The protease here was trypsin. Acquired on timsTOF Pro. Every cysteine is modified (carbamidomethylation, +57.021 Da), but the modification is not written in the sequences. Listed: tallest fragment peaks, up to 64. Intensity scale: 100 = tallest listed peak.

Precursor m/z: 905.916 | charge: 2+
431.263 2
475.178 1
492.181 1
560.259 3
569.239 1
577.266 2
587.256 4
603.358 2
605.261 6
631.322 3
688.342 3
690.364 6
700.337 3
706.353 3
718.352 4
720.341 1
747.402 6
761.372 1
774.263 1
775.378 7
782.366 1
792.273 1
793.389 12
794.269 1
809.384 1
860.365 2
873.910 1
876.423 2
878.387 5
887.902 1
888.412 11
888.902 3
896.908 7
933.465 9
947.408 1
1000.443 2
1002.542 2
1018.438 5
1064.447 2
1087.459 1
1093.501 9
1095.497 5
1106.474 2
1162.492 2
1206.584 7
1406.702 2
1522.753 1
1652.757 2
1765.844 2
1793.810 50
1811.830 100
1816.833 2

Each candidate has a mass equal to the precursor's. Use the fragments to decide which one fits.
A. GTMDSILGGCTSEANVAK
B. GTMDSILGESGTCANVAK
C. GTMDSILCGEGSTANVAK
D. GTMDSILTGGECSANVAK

GTMDSILCGEGSTANVAK, candidate C.

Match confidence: 99%
Fragment assignments: [(933.465, "y10"), (1093.501, "y11"), (1206.584, "y12"), (896.908, "parent-H2O 2+"), (605.261, "b6"), (747.402, "y8"), (878.387, "b8"), (718.352, "b7"), (587.256, "b6-H2O"), (700.337, "b7-H2O"), (1652.757, "y16"), (860.365, "b8-H2O"), (431.263, "y4"), (1064.447, "b10"), (1406.702, "y14"), (603.358, "y6"), (577.266, "a6"), (492.181, "b5"), (761.372, "y15 2+")]